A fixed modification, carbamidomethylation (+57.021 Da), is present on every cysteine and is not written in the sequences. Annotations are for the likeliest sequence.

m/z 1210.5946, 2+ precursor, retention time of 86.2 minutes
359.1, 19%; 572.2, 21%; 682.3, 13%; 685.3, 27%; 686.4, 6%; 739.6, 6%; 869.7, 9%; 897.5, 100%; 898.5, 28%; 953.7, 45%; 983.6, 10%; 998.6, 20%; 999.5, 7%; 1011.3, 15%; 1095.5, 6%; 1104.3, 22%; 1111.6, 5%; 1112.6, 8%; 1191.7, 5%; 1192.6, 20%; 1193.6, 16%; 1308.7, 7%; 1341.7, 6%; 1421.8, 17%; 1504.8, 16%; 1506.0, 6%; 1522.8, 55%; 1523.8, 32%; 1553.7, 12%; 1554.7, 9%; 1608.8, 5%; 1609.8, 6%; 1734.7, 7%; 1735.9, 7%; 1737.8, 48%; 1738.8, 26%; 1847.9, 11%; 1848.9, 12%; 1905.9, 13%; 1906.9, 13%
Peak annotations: y8 at 898.5 | y9 +T at 999.5 | y10 +L at 1112.6 | y16 at 1738.8 | y16++ at 869.7 | y18 +PA at 1906.9 | y18++ at 953.7 | y19++ +D at 1011.3 | b6 at 682.3 | b12 at 1308.7 | b13 +L at 1421.8 | b14 +T at 1522.8 | b16 +PD at 1734.7 | b17 +L at 1847.9 | b14-H2O at 1504.8 | b14 iso1 at 1523.8 | b16 iso1 at 1735.9 | b17 iso1 at 1848.9
Sequences that fit:
1. VLWDPAPSPDETLTPDLPDADR - good, 90%
Cleavages seen: 8 of 21 | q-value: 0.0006 | Neutral mass: 2419.175 Da | Termini: one end was not made by the enzyme | Order not shown by the fragments: V1-W3, P5-A6, P7-T12, P15-D16, P18-R22

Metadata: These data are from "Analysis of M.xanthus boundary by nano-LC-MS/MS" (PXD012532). Organism of origin: Myxococcus xanthus DK 1622. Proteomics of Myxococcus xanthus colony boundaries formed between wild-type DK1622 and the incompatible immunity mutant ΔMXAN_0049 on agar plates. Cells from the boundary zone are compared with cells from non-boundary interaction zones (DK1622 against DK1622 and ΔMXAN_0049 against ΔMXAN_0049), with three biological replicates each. Experimental condition: strain: DK1622; material: colony cells from interaction zone; medium: CTT agar (1.5%); pairing: wild type with wild type (non-boundary); genotype: wild type. The peptides result from digestion with trypsin. MS2 spectra: CID, acquired on LTQ Orbitrap Velos. Low-resolution MS/MS; allow 0.5 m/z on fragment masses.